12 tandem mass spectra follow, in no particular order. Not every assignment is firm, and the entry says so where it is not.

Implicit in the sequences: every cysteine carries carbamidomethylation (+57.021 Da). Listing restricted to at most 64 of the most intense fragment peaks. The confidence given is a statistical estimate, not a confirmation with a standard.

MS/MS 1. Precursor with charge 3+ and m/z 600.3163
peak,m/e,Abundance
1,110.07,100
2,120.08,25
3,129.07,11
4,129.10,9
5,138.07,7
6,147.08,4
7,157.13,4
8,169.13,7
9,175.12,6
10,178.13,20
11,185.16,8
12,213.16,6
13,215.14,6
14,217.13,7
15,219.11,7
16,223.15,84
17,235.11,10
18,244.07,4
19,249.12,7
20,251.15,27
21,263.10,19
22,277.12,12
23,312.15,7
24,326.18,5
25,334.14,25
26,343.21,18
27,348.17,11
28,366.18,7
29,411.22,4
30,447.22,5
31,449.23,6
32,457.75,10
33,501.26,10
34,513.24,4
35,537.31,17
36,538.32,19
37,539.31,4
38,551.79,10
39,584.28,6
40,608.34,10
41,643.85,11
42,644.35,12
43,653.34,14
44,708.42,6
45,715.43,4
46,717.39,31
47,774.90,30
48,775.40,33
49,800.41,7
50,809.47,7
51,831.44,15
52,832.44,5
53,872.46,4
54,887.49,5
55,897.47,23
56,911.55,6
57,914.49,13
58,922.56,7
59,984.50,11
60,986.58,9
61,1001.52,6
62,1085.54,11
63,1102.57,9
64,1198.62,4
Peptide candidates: {"HIDFALTSPFGGGR[Methyl]PGR": "60%", "HIDFALTSPFGGGRPGR[Methyl]": "20%"}
Same sequence; the site is what is uncertain.
Fragment annotation (best match): 175.12 -> y1, 914.49 -> y9, 457.75 -> y9(2+), 1001.52 -> y10, 501.26 -> y10(2+), 1102.57 -> y11, 551.79 -> y11(2+), 608.34 -> y12(2+), 643.85 -> y13(2+), 717.39 -> y14(2+), 774.90 -> y15(2+), 831.44 -> y16(2+), 251.15 -> b2, 366.18 -> b3, 513.24 -> b4, 584.28 -> b5, 539.31 -> y5-17, 653.34 -> y7-17, 800.41 -> y8-17, 897.47 -> y9-17, 449.23 -> y9-17(2+), 984.50 -> y10-17, 1085.54 -> y11-17, 1198.62 -> y12-17, 348.17 -> b3-18, 775.40 -> b15-18(2+), 223.15 -> a2, 215.14 -> internal LT, 219.11 -> internal FA, 235.11 -> internal DF-28, 263.10 -> internal DF, 334.14 -> internal DFA, 447.22 -> internal IDFA, 110.07 -> imm. H, 120.08 -> imm. F, 644.35 -> y13(2+) iso1

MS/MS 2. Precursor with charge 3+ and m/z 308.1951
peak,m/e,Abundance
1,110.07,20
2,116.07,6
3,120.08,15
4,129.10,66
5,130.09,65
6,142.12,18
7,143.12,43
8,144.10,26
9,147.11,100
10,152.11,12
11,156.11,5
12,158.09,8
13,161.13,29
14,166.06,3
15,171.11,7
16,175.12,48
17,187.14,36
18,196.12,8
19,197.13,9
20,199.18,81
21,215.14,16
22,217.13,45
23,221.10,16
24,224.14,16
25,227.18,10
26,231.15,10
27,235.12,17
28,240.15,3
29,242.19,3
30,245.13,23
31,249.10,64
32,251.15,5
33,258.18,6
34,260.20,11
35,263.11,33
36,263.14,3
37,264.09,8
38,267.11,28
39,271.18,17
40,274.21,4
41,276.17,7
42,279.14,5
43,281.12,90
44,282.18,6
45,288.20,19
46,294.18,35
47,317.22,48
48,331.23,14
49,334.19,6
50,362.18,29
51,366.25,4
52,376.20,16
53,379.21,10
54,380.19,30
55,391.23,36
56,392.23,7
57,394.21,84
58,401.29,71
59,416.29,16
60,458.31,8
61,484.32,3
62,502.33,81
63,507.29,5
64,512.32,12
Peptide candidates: {"E[Methyl]HIIVGLK": "85%"}
Mods: methylation on E1; Precursor mass error: -1.4 ppm; Organism: Neurospora crassa
Fragment annotation: 147.11 -> y1, 260.20 -> y2, 317.22 -> y3, 416.29 -> y4, 281.12 -> b2, 394.21 -> b3, 507.29 -> b4, 129.10 -> y1-18, 130.09 -> y1-17, 242.19 -> y2-18, 263.11 -> b2-18, 376.20 -> b3-18, 116.07 -> a1, 110.07 -> imm. H

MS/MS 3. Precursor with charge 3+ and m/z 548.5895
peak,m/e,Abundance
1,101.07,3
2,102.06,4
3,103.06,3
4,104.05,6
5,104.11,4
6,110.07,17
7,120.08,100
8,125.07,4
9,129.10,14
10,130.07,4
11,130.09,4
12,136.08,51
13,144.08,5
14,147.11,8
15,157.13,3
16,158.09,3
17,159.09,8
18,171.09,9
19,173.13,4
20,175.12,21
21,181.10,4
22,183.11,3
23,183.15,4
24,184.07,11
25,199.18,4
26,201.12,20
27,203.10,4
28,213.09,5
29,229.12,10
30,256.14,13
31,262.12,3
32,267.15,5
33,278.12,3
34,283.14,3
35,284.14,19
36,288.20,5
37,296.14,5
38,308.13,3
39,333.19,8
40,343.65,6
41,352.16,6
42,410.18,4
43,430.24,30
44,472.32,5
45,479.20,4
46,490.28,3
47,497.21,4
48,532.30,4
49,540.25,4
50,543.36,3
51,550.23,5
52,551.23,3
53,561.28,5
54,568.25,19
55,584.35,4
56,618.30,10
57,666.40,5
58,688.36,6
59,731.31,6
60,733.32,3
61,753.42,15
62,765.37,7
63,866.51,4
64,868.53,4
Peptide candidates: {"SAHSNAYFFGMPWK isolated at M+1": "99%"}
Mods: none; Organism: Neurospora crassa
Fragment annotation: 147.11 -> y1, 333.19 -> y2, 430.24 -> y3, 561.28 -> y4, 618.30 -> y5, 765.37 -> y6, 296.14 -> b3, 497.21 -> b5, 568.25 -> b6, 731.31 -> b7, 129.10 -> y1-18, 130.09 -> y1-17, 278.12 -> b3-18, 479.20 -> b5-18, 550.23 -> b6-18, 540.25 -> a6, 256.14 -> internal PW-28, 284.14 -> internal PW, 352.16 -> internal FFG, 410.18 -> internal AHSN, 104.05 -> imm. M, 110.07 -> imm. H, 120.08 -> imm. F, 136.08 -> imm. Y, 159.09 -> imm. W

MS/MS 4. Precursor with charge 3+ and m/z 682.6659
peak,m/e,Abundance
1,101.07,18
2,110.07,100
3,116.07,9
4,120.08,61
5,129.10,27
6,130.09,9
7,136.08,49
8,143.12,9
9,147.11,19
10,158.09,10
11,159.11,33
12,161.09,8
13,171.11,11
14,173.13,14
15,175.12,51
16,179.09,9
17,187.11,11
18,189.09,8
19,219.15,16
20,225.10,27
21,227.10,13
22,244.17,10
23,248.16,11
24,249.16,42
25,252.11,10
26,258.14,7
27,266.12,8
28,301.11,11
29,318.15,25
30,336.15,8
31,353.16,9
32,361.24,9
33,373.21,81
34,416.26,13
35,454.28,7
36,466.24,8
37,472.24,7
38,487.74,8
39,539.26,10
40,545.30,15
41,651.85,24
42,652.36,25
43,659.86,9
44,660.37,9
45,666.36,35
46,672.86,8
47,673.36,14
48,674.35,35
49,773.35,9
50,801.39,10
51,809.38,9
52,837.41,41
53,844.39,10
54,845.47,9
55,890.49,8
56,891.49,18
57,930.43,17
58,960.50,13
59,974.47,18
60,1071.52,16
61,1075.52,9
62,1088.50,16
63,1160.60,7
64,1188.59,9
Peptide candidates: {"SVSHQYAAINHYEELAGR isolated at M+1": "98%"}
Mods: none; Organism: Neurospora crassa
Fragment annotation: 175.12 -> y1, 416.26 -> y4, 545.30 -> y5, 674.35 -> y6, 837.41 -> y7, 974.47 -> y8, 487.74 -> y8(2+), 1088.50 -> y9, 187.11 -> b2, 539.26 -> b5, 773.35 -> b7, 844.39 -> b8, 1071.52 -> b10, 158.09 -> y1-17, 809.38 -> y14-17(2+), 159.11 -> a2, 353.16 -> internal SHQ, 101.07 -> imm. Q, 110.07 -> imm. H, 136.08 -> imm. Y

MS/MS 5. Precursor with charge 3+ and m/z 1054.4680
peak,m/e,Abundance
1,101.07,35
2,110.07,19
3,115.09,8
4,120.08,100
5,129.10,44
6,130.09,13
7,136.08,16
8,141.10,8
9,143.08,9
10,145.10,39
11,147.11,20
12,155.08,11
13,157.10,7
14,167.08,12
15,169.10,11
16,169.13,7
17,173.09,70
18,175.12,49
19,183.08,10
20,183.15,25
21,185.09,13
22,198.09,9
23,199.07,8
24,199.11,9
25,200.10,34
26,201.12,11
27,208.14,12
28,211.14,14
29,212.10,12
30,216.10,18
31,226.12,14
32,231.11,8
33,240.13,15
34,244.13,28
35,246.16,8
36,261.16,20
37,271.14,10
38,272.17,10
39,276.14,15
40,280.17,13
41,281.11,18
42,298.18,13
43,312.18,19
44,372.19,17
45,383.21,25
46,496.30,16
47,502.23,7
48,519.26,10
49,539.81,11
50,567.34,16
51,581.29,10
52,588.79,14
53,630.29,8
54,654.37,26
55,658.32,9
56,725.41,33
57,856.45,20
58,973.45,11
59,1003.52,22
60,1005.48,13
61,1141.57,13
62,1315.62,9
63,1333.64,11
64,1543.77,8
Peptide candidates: {"TAAQFSVS[Phospho]PSTFQSPIS[Phospho]SSSFMASALAHR isolated at M+1": "15%", "TAAQFSVS[Phospho]PSTFQSPISS[Phospho]SSFMASALAHR isolated at M+1": "15%", "TAAQFSVSPSTFQS[Phospho]PIS[Phospho]SSSFMASALAHR isolated at M+1": "10%", "TAAQFSVSPSTFQS[Phospho]PISS[Phospho]SSFMASALAHR isolated at M+1": "10%"}
Same sequence; the site is what is uncertain.
Fragment annotation (best match): 175.12 -> y1, 312.18 -> y2, 383.21 -> y3, 496.30 -> y4, 567.34 -> y5, 654.37 -> y6, 725.41 -> y7, 856.45 -> y8, 1003.52 -> y9, 173.09 -> b2, 244.13 -> b3, 372.19 -> b4, 519.26 -> b5, 1333.64 -> y13-98, 1543.77 -> y15-98, 155.08 -> b2-18, 226.12 -> b3-18, 502.23 -> b5-17, 145.10 -> a2, 115.09 -> internal AA-28, 143.08 -> internal AA, 157.10 -> internal PS-28, 167.08 -> internal PS-18, 183.15 -> internal PI-28, 185.09 -> internal PS, 198.09 -> internal QS-18, 200.10 -> internal AQ, 211.14 -> internal PI, 216.10 -> internal QS, 271.14 -> internal AAQ, 276.14 -> internal QF, 280.17 -> internal SPI-18, 298.18 -> internal SPI, 101.07 -> imm. Q, 110.07 -> imm. H, 120.08 -> imm. F

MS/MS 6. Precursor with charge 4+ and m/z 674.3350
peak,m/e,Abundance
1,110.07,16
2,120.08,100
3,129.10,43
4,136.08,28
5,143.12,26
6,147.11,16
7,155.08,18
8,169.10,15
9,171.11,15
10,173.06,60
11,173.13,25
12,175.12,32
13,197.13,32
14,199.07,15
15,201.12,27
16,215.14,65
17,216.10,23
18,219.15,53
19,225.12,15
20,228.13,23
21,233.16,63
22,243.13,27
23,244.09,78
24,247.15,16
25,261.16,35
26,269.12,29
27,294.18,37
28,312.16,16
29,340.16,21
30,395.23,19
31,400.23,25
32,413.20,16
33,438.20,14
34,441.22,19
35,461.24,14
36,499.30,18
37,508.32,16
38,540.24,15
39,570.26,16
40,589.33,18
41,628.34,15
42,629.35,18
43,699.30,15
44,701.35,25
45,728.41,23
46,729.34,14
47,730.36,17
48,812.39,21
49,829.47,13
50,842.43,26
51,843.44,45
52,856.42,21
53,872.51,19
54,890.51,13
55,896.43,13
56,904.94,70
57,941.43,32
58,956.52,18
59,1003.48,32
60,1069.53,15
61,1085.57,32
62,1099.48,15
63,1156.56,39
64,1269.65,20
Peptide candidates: {"ELSGSLN[Deamidated]LAPGNAAEISKEIEEHER": "50%", "ELSGSLNLAPGNAAEISKEIEEHER isolated at M+1": "40%"}
The 1 Da shift has two readings: isotope or deamidation.
Organism: Neurospora crassa
Fragment annotation (best match): 175.12 -> y1, 441.22 -> y3, 570.26 -> y4, 699.30 -> y5, 812.39 -> y6, 941.43 -> y7, 1069.53 -> y8, 1156.56 -> y9, 1269.65 -> y10, 856.42 -> y15(2+), 904.94 -> y16(2+), 243.13 -> b2, 896.43 -> y16-17(2+), 225.12 -> b2-18, 312.16 -> b3-18, 215.14 -> a2, 269.12 -> internal PGN, 340.16 -> internal APGN, 540.24 -> internal PGNAAE, 110.07 -> imm. H

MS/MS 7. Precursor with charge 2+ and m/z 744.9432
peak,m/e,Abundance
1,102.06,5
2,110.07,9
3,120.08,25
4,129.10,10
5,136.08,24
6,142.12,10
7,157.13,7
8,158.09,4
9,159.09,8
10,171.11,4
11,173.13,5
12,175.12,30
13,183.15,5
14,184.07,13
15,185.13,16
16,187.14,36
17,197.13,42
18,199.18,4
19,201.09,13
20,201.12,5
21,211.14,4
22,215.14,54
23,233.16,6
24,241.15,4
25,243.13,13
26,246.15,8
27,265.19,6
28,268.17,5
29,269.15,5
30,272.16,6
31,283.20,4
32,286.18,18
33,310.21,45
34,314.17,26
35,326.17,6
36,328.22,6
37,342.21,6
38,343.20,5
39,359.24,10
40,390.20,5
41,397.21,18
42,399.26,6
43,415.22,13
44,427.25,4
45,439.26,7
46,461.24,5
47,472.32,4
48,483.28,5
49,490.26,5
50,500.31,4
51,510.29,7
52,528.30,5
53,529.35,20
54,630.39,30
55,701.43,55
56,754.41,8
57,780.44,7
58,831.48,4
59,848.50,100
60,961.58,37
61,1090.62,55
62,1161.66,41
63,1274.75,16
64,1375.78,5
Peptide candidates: not identified

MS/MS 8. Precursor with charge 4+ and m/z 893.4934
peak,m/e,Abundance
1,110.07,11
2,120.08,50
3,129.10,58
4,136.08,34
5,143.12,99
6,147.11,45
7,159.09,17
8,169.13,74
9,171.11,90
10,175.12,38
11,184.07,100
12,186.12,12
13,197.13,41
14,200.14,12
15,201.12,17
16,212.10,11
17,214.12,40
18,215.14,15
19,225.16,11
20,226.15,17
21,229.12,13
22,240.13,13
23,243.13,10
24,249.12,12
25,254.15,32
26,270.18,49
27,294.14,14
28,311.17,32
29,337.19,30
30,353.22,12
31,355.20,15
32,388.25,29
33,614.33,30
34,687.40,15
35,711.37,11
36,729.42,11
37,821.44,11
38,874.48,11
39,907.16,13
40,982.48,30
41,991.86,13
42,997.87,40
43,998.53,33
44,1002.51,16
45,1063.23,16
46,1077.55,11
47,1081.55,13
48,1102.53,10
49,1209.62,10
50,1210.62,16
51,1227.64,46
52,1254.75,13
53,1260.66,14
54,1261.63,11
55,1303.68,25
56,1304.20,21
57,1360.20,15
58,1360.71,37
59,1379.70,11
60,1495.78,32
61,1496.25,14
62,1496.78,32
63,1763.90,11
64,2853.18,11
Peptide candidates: {"GIVNPVGTILSVAMMLRYSLNLPKEADAVEAAVK isolated at M+1": "80%", "GIVN[Deamidated]PVGTILSVAMMLRYSLNLPKEADAVEAAVK": "5%"}
The 1 Da shift has two readings: isotope or deamidation.
Organism: Neurospora crassa
Fragment annotation (best match): 147.11 -> y1, 388.25 -> y4, 687.40 -> y7, 1002.51 -> y10, 1227.64 -> y12, 614.33 -> y12(2+), 1210.62 -> y22(2+), 1303.68 -> y24(2+), 1360.20 -> y25(2+), 907.16 -> y25(3+), 1495.78 -> y28(2+), 171.11 -> b2, 270.18 -> b3, 129.10 -> y1-18, 1209.62 -> y12-18, 143.12 -> a2, 254.15 -> internal PVG, 311.17 -> internal VNP, 337.19 -> internal PKE-18, 355.20 -> internal PKE, 136.08 -> imm. Y, 1360.71 -> y25(2+) iso1

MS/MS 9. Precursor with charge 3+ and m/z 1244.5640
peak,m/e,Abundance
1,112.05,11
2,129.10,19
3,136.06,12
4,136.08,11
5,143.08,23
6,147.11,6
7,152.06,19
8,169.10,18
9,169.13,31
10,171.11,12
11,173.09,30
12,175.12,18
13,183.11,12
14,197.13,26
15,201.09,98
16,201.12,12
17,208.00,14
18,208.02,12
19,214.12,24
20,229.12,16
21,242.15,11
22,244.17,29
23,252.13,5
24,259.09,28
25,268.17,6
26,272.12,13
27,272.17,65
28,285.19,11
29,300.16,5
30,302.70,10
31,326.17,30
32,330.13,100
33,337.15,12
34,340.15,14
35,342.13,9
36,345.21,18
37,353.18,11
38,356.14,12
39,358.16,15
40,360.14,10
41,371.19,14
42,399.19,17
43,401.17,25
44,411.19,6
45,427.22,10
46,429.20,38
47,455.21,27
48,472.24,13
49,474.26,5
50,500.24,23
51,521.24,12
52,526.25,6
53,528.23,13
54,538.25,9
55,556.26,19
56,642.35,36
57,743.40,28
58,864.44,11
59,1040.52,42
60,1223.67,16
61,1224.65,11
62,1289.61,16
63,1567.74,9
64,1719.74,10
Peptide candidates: {"AEEVAPVEETPATEEPAAKEEATET[Phospho]PAETPAETPK isolated at M+2": "40%", "AEEVAPVEET[Phospho]PATEEPAAKEEATETPAETPAETPK isolated at M+2": "25%", "AEEVAPVEETPATEEPAAKEEAT[Phospho]ETPAETPAETPK isolated at M+2": "20%"}
Same sequence; the site is what is uncertain.
Organism: Neurospora crassa
Fragment annotation (best match): 147.11 -> y1, 244.17 -> y2, 345.21 -> y3, 474.26 -> y4, 642.35 -> y6, 743.40 -> y7, 472.24 -> y9(2+), 1040.52 -> y10, 201.09 -> b2, 330.13 -> b3, 429.20 -> b4, 500.24 -> b5, 129.10 -> y1-18, 229.12 -> y4-17(2+), 411.19 -> b4-18, 173.09 -> a2, 268.17 -> internal VAP, 300.16 -> internal EVA, 326.17 -> internal PVE, 340.15 -> internal EEV-18, 342.13 -> internal EET-18, 356.14 -> internal EEP, 358.16 -> internal EEV, 360.14 -> internal EET, 371.19 -> internal TPAT, 399.19 -> internal ETPA, 455.21 -> internal PVEE, 528.23 -> internal PATEE, 556.26 -> internal PVEET

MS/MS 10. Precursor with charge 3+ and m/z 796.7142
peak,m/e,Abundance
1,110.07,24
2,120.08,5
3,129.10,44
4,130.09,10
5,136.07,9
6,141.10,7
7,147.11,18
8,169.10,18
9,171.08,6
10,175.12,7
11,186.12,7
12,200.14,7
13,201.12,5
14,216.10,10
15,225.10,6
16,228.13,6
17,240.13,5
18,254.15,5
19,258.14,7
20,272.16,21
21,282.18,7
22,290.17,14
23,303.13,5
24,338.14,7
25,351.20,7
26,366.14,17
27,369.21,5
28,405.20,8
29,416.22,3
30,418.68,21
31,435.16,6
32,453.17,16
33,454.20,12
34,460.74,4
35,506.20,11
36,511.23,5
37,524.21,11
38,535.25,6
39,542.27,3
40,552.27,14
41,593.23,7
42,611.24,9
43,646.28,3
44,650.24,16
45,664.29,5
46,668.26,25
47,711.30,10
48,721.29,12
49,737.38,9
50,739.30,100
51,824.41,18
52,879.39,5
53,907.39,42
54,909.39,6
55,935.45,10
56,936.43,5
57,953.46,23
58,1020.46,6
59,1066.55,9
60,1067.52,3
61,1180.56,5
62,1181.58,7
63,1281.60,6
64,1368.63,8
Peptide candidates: {"KGYYYRSWMSIVQ[Deamidated]CVTM[Oxidation]AK": "30%", "KGYYYRSWM[Oxidation]SIVQ[Deamidated]CVTMAK": "10%"}
Same sequence; the site is what is uncertain.
Fragment annotation (best match): 147.11 -> y1, 953.46 -> y8, 1020.46 -> y16(2+), 186.12 -> b2, 416.22 -> b6(2+), 129.10 -> y1-18, 130.09 -> y1-17, 200.14 -> y2-18, 201.12 -> y2-17, 418.68 -> y7-18(2+), 935.45 -> y8-18, 936.43 -> y8-17, 169.10 -> b2-17, 136.07 -> imm. Y

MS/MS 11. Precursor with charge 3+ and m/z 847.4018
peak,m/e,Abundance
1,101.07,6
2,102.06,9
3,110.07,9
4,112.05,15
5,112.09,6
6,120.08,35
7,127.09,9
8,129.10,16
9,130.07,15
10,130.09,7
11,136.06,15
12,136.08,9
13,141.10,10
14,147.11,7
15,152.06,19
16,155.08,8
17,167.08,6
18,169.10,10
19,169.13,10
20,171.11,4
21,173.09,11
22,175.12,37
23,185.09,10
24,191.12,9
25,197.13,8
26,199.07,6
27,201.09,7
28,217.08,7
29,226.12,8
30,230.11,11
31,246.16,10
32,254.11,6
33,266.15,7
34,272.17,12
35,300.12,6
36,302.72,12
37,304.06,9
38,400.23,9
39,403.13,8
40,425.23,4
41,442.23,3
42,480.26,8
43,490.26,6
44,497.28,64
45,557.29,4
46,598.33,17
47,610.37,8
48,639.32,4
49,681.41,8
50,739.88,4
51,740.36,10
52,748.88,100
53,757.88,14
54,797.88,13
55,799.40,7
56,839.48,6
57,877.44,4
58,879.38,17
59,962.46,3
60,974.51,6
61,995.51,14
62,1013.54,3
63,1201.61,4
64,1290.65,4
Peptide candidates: {"TPSSASNFRNSTAS[Phospho]PATGGGLPQPR isolated at M+2": "25%", "T[Phospho]PSSASNFRNSTASPATGGGLPQPR isolated at M+2": "20%", "TPSSASNFRNSTASPAT[Phospho]GGGLPQPR isolated at M+2": "10%"}
Same sequence; the site is what is uncertain.
Fragment annotation (best match): 175.12 -> y1, 272.17 -> y2, 400.23 -> y3, 497.28 -> y4, 610.37 -> y5, 879.38 -> b17(2+), 480.26 -> y4-17, 171.11 -> a2, 230.11 -> internal ATG, 101.07 -> imm. Q, 112.09 -> imm. R-17, 120.08 -> imm. F

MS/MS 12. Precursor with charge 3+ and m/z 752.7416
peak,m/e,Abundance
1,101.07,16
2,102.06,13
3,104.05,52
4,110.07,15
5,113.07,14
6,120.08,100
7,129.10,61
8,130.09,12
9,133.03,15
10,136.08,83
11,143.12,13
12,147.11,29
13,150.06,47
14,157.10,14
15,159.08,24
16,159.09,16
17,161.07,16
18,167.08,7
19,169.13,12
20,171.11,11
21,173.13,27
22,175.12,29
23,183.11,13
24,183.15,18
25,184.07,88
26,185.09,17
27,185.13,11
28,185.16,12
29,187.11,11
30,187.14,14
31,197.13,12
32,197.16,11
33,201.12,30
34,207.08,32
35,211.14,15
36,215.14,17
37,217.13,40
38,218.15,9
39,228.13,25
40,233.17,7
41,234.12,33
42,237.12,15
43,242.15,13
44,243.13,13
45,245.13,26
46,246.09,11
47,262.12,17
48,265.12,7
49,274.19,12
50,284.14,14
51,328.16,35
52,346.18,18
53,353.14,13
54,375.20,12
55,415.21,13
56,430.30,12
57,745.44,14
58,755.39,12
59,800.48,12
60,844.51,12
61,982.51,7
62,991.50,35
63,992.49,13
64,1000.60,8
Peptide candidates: {"MTTCFAITTLATVVSLDVIAK isolated at M+1": "60%"}
Fragment annotation: 147.11 -> y1, 218.15 -> y2, 430.30 -> y4, 745.44 -> y7, 844.51 -> y8, 129.10 -> y1-18, 130.09 -> y1-17, 201.12 -> y2-17, 104.05 -> imm. M, 120.08 -> imm. F

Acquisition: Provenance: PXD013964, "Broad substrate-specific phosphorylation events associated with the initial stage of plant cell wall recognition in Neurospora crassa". Biological source: Neurospora crassa. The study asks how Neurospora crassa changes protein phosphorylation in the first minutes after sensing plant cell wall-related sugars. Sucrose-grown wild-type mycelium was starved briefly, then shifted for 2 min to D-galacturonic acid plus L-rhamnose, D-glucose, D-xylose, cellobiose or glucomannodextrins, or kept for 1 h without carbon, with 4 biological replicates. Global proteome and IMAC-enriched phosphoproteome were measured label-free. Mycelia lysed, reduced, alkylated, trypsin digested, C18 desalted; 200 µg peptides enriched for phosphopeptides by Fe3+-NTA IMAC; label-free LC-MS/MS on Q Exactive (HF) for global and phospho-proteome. Peptides were generated by digestion with trypsin.